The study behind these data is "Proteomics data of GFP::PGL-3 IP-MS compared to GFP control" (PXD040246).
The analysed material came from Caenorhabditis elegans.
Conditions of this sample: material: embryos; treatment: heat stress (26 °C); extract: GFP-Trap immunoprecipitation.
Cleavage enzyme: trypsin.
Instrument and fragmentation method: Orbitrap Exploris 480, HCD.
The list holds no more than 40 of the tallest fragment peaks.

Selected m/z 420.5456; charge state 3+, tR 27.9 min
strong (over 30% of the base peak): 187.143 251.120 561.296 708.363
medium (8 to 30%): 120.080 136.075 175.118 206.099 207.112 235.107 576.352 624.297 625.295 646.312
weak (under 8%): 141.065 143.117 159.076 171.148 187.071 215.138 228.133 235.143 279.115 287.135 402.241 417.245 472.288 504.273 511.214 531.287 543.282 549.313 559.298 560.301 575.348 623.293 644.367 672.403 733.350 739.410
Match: GELNLSDEQVR, highly likely, 90%
PTMs: none
Molecular formula: C51H86N16O21
Precursor mass error: -0.3 ppm
Share of listed intensity explained: 9%
Backbone bonds with an ion: 6 of 10
Neutral mass: 1258.615 Da
Order not shown by the fragments: G1-E2, L3-L5, Q9-V10
Fragment matches:
mz,ion
159.076,a(2)
175.118,y(1)
187.071,b(2)
402.241,y(3)
531.287,y(4)
646.312,y(5)
733.350,y(6)